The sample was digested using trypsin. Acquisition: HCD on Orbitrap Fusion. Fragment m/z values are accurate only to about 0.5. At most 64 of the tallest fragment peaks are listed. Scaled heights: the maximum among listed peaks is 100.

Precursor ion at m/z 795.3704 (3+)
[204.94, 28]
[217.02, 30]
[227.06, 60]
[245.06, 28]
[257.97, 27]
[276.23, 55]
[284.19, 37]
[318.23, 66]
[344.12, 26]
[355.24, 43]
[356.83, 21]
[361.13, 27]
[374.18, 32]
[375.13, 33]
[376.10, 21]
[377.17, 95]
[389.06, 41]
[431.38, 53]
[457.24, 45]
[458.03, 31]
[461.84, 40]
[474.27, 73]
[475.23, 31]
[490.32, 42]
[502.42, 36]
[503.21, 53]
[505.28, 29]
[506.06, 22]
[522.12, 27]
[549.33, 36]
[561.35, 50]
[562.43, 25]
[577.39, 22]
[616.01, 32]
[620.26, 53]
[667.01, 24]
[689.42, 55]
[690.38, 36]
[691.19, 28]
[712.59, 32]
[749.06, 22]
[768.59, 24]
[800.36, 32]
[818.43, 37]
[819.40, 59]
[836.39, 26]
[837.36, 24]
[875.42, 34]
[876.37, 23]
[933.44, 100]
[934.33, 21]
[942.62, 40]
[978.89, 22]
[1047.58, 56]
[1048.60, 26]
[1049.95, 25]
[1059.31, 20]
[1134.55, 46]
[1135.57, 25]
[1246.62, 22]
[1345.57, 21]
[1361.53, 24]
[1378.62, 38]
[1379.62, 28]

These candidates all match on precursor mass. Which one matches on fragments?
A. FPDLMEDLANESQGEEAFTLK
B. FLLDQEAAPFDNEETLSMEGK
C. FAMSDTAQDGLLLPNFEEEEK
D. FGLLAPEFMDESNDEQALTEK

D = FGLLAPEFMDESNDEQALTEK. Compare the matched b and y ions: 6 for A, 5 for B, 2 for C and 15 for D.

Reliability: 99%
Fragment matches: y2+ (276.23), b3+ (318.23), y3+ (377.17), b4+ (431.38), y4+ (490.32), b5+ (502.42), y5+ (561.35), y6+ (689.42), y7+ (818.43), b8+ (875.42), b8+ isotope (876.37), y8+ (933.44), y8+ isotope (934.33), y9+ (1047.58), y9+ isotope (1048.60), y10+ (1134.55), y10+ isotope (1135.57), y12+ (1378.62), y12+ isotope (1379.62)